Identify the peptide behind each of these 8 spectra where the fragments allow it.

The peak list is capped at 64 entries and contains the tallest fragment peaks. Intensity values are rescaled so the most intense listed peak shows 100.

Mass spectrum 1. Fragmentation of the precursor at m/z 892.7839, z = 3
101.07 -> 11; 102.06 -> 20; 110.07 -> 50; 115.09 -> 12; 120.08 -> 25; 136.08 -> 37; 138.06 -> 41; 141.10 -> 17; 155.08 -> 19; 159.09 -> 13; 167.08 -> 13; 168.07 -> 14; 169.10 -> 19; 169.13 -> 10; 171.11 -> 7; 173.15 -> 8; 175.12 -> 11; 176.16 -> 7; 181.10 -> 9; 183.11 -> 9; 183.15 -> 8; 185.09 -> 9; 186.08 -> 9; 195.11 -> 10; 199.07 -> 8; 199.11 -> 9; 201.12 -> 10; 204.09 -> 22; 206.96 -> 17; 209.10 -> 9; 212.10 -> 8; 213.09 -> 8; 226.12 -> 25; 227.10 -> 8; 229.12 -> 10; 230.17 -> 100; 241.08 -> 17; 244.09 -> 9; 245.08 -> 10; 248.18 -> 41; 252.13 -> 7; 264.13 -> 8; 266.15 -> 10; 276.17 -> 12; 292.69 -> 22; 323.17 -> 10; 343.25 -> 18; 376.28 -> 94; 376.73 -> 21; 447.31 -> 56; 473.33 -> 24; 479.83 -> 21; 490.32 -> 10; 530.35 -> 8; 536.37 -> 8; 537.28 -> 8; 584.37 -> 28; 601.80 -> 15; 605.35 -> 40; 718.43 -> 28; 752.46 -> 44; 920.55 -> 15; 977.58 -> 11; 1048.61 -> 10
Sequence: (+229.16)-IFDLGS(+79.97)DNEEVVAGPAPAHAK(+229.16) at M+1 85%; (+229.16)-IFDLGS(+79.97)DN(+0.98)EEVVAGPAPAHAK(+229.16) 15%
A deamidated peptide is hard to tell from a heavier isotope of the unmodified one.
Molecular formula: C110[13C]8H186N27[15N]2O39P | Explained intensity: 52% | Bond coverage: 11 of 20
Annotation under the best match: 102.06 = Imm-E; 110.07 = Imm-H; 120.08 = Imm-F; 226.12 = int AGP; 230.17 = intact tag; 266.15 = int PAP; 292.69 = y3 2+; 323.17 = int GPAP; 343.25 = b1; 376.28 = y1; 376.73 = y5 2+; 447.31 = y2; 490.32 = b2; 584.37 = y3; 605.35 = b3; 718.43 = b4; 752.46 = y5; 920.55 = y7; 977.58 = y8; 1048.61 = y9

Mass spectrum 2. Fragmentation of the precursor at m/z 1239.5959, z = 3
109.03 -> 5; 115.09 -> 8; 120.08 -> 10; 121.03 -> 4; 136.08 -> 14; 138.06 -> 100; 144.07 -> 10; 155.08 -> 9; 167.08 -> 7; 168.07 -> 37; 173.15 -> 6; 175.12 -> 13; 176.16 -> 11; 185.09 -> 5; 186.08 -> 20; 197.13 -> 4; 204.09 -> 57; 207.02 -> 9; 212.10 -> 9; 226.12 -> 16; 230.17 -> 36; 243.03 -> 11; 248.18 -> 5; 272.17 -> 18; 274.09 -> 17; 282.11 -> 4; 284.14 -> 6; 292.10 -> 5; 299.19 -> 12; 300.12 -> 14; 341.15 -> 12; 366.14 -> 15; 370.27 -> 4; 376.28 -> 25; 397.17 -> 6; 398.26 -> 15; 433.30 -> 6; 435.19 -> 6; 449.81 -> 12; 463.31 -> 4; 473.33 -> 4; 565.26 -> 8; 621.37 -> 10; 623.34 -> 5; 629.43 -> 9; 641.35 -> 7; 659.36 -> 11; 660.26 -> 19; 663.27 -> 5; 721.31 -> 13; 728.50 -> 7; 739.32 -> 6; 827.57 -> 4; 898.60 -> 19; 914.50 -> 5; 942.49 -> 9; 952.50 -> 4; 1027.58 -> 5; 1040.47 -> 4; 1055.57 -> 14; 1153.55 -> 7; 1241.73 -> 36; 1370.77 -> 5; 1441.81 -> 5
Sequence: (+229.16)-S(+79.97)VSSSPWLPQDGFDPSDYAEPMDAVVK(+229.16)PR at M+1 90%
Molecular formula: C157[13C]8H250N37[15N]2O54PS | Explained intensity: 42% | Bond coverage: 13 of 28
Annotation: 120.08 = Imm-F; 136.08 = Imm-Y; 175.12 = y1; 230.17 = intact tag; 272.17 = y2; 282.11 = int DPS-H2O; 300.12 = int DPS; 341.15 = int PQD; 397.17 = b1; 398.26 = b2-H3PO4; 449.81 = y6 2+; 565.26 = b3-H2O; 621.37 = y9 2+; 629.43 = y3; 659.36 = b5-H3PO4; 660.26 = int PQDGFD; 663.27 = int PSDYAE; 728.50 = y4; 739.32 = b5-H2O; 827.57 = y5; 898.60 = y6; 942.49 = b7-H3PO4; 952.50 = y15 2+; 1040.47 = b7; 1055.57 = b8-H3PO4; 1153.55 = b8; 1241.73 = y9; 1370.77 = y10; 1441.81 = y11

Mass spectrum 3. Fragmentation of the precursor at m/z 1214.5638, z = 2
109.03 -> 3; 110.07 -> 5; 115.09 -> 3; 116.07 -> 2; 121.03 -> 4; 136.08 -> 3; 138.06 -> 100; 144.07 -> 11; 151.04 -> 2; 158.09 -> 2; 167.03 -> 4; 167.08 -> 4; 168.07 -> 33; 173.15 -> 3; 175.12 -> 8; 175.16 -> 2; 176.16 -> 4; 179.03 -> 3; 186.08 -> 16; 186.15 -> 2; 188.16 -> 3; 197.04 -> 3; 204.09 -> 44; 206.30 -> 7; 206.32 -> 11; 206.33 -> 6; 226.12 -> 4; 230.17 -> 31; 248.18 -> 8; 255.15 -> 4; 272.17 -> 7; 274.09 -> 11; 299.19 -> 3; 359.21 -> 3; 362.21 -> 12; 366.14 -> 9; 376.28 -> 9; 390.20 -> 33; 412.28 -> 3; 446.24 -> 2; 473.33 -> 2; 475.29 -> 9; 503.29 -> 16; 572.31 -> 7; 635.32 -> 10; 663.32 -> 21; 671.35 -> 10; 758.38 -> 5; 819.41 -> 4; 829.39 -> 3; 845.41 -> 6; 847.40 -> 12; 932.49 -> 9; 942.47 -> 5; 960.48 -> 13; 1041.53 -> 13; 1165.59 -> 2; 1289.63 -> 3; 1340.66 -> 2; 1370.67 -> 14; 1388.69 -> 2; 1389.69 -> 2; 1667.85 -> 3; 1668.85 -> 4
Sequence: (+229.16)-C(+57.02)IC(+57.02)PSLPYS(+79.97)PVSSPQSSPR 99%
Molecular formula: C98[13C]4H164N26[15N]O35PS2 | Explained intensity: 44% | Bond coverage: 13 of 18
Annotation: 136.08 = Imm-Y; 158.09 = y1-NH3; 175.12 = y1; 230.17 = intact tag; 255.15 = y2-NH3; 272.17 = y2; 359.21 = y3; 362.21 = a1; 390.20 = b1; 446.24 = y4; 475.29 = a2; 503.29 = b2; 635.32 = a3; 663.32 = b3; 671.35 = y6; 758.38 = y7; 819.41 = a5; 829.39 = b5-H2O; 845.41 = y8; 847.40 = b5; 932.49 = a6; 942.47 = b6-H2O; 960.48 = b6; 1041.53 = y10; 1165.59 = prec-H3PO4 2+; 1289.63 = b9-H3PO4; 1370.67 = y13-H3PO4; 1667.85 = y16-H3PO4; 1668.85 = y16-H3PO4 isotope

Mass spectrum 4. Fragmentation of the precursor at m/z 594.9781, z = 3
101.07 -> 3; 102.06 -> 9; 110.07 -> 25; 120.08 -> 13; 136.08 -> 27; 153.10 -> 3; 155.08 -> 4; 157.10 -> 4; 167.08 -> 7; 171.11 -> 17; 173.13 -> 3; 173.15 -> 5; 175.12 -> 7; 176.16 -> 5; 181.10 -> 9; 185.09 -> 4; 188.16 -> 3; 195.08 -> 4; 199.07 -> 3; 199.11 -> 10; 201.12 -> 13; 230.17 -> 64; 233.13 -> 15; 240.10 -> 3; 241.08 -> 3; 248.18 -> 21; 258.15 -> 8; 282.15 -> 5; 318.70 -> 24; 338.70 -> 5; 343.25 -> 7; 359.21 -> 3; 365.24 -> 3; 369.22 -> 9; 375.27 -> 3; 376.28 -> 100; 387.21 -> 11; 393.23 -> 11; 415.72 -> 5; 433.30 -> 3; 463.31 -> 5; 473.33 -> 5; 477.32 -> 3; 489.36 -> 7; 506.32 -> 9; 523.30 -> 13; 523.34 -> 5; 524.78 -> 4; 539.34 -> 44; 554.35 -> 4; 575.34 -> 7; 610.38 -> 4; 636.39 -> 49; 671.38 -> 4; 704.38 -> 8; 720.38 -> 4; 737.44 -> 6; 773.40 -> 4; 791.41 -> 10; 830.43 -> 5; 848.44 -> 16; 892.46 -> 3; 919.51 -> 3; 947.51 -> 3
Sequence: unknown

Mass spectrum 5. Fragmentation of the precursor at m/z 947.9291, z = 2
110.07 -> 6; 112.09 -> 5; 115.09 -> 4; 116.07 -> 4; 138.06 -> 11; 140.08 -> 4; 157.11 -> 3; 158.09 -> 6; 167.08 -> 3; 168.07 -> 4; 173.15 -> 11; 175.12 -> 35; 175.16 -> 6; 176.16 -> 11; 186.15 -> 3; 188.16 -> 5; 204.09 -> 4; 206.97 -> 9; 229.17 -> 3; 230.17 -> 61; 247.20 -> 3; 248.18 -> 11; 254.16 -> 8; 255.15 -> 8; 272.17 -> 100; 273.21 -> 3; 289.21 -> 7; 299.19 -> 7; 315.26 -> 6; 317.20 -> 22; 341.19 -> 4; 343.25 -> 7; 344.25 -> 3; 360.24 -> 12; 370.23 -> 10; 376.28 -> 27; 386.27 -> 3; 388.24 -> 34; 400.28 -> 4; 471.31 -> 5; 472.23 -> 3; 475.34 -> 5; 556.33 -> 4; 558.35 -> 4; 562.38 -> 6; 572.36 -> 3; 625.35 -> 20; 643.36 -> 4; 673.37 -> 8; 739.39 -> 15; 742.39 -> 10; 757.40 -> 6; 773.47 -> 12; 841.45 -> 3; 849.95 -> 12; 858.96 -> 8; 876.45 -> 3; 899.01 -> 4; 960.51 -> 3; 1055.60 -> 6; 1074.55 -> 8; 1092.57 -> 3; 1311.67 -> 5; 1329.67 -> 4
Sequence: (+229.16)-SAPAS(+79.97)PTHPGLMS(+79.97)PR 90%; (+229.16)-SAPASPT(+79.97)HPGLMS(+79.97)PR 5%
Localization is not certain.
Molecular formula: C72[13C]4H126N21[15N]O28P2S | Explained intensity: 59% | Bond coverage: 5 of 14
Annotation under the best match: 110.07 = Imm-H; 112.09 = Imm-R-NH3; 157.11 = y1-H2O; 158.09 = y1-NH3; 175.12 = y1; 230.17 = intact tag; 254.16 = y2-H2O; 255.15 = y2-NH3; 272.17 = y2; 289.21 = a1; 317.20 = b1; 341.19 = y3-H3PO4; 360.24 = a2; 370.23 = b2-H2O; 388.24 = b2; 472.23 = y4-H3PO4; 556.33 = b4; 625.35 = b5-H3PO4; 739.39 = y7-H3PO4; 876.45 = y8-H3PO4; 960.51 = b8-H3PO4; 1074.55 = y10-H3PO4

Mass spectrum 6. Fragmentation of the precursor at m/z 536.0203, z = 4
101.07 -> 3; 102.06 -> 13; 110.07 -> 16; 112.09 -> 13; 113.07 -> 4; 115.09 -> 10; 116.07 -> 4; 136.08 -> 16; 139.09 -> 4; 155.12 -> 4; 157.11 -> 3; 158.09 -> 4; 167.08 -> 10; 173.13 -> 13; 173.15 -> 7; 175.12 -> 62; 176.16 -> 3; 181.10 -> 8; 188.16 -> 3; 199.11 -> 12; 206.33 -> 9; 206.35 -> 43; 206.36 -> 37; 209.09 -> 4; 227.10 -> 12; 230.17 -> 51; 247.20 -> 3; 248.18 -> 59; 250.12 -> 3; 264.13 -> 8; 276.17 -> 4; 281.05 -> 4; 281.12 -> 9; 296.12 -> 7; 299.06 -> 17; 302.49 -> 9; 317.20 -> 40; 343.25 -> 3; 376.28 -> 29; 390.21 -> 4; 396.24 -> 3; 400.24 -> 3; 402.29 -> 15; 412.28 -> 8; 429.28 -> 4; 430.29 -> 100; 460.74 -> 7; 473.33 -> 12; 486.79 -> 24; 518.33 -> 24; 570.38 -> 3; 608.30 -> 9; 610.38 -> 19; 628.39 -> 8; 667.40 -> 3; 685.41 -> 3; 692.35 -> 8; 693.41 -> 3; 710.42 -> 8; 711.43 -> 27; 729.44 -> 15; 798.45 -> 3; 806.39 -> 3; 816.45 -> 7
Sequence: (+229.16)-SLPTTVPES(+79.97)PNYRNTR 99%
Molecular formula: C86[13C]4H147N25[15N]O32P | Explained intensity: 49% | Bond coverage: 8 of 15
Annotation: 102.06 = Imm-E; 112.09 = Imm-R-NH3; 136.08 = Imm-Y; 157.11 = y1-H2O; 158.09 = y1-NH3; 175.12 = y1; 230.17 = intact tag; 276.17 = y2; 317.20 = b1; 390.21 = y3; 402.29 = a2; 412.28 = b2-H2O; 430.29 = b2; 460.74 = y7 2+; 608.30 = y10-H3PO4 2+; 610.38 = b4-H2O; 628.39 = b4; 692.35 = y5-NH3; 711.43 = b5-H2O; 729.44 = b5; 806.39 = y6-NH3

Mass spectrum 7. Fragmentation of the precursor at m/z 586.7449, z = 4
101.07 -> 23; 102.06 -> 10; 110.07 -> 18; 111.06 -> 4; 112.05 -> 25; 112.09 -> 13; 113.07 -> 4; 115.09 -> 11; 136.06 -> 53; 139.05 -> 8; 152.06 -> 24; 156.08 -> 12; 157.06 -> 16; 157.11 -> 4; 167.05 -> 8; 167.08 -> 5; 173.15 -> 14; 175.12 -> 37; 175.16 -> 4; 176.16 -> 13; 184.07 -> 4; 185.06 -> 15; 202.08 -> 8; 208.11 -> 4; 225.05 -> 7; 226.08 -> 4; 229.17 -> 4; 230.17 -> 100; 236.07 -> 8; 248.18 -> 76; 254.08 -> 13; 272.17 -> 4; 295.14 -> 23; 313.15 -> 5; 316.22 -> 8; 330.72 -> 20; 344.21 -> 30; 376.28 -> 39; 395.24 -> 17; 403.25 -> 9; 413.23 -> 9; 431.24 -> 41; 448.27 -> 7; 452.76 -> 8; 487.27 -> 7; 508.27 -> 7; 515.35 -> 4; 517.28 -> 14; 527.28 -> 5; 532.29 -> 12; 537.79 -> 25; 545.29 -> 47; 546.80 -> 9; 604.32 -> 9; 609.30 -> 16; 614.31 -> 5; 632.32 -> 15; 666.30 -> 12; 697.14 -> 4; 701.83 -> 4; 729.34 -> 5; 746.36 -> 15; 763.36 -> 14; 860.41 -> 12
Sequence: unknown

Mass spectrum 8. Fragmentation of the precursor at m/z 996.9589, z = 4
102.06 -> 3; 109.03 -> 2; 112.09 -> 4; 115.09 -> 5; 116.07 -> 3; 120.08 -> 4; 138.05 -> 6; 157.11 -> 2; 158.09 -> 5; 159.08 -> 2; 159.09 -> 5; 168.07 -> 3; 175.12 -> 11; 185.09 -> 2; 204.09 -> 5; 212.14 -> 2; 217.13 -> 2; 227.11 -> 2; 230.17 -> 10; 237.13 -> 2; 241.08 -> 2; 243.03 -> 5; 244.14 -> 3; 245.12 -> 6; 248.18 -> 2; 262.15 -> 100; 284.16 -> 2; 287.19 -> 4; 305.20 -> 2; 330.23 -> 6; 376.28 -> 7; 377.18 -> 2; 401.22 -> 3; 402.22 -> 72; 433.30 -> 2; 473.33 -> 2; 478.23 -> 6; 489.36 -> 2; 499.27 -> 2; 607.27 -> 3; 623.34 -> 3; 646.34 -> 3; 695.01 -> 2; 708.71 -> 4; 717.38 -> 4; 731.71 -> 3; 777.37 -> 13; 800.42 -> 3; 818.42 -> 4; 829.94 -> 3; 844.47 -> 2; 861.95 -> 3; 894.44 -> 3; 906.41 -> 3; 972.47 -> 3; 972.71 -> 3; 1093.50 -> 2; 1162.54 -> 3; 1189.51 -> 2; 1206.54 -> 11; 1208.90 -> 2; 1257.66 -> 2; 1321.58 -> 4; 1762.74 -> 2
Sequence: (+229.16)-GDPFATLSARPSTQPRPDS(+79.97)WGEDNWEGLETDSR at M+1 80%; (+229.16)-GDPFATLSARPS(+79.97)TQPRPDSWGEDNWEGLETDSR at M+1 10%
Localization is not certain.
Annotation under the best match: 102.06 = Imm-E; 112.09 = Imm-R-NH3; 120.08 = Imm-F; 157.11 = y1-H2O; 158.09 = y1-NH3; 159.08 = int SA; 159.09 = Imm-W; 175.12 = y1; 185.09 = int PS; 230.17 = intact tag; 244.14 = y2-H2O; 245.12 = y2-NH3; 262.15 = y2; 287.19 = b1; 377.18 = y3; 402.22 = b2; 478.23 = y4; 499.27 = b3; 607.27 = y5; 623.34 = b10 2+; 646.34 = b4; 708.71 = b18 3+; 717.38 = b5; 777.37 = y7; 800.42 = b6-H2O; 818.42 = b6; 829.94 = b14 2+; 906.41 = y8; 1189.51 = y10-NH3; 1206.54 = y10; 1321.58 = y11; 1762.74 = y15-H3PO4

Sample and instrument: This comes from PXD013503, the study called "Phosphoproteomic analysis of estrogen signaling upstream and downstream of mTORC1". Organism: Homo sapiens. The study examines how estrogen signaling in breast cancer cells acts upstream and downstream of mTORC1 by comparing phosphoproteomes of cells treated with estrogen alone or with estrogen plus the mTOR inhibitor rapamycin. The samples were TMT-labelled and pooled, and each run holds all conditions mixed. MS/MS acquired on Q Exactive.